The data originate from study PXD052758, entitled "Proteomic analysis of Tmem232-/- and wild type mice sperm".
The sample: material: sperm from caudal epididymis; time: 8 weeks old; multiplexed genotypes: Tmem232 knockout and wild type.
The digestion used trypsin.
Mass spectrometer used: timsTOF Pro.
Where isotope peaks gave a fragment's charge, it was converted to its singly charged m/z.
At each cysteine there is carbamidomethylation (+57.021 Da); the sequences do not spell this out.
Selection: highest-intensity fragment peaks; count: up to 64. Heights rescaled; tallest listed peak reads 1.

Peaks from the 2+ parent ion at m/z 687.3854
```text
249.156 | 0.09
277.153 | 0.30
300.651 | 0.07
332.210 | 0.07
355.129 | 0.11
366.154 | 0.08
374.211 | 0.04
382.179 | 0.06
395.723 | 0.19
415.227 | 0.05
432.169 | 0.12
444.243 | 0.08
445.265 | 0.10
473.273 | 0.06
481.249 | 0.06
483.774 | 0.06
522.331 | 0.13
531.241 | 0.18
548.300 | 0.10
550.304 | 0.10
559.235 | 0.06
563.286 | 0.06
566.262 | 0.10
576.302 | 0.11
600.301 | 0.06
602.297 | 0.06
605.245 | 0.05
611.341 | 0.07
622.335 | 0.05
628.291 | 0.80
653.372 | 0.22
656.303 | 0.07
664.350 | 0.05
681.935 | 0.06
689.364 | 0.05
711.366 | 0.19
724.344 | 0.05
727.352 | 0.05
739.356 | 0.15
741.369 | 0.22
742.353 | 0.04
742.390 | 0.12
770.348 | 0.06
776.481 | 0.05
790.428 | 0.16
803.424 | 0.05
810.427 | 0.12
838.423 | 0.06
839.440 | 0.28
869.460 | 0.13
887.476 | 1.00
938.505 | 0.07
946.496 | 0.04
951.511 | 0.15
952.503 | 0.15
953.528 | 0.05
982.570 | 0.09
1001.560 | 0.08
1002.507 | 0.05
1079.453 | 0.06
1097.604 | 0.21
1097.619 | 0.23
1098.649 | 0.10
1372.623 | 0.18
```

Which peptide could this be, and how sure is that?
- IYPLPHMYVIK 99%

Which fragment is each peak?
887.48: y7, 628.29: PHMYV internal, 277.15: b2, 1097.62: y9, 653.37: y5, 395.72: y6(2+), 531.24: HMYV internal, 790.43: y6, 739.36: PLPHMY internal, 522.33: y4, 432.17: HMY internal, 249.16: a2, 444.24: y7(2+), 622.34: y10-NH3(2+), 374.21: b3

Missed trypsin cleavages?
No site was missed.

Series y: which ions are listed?
y4, y5, y6, y7 and y9.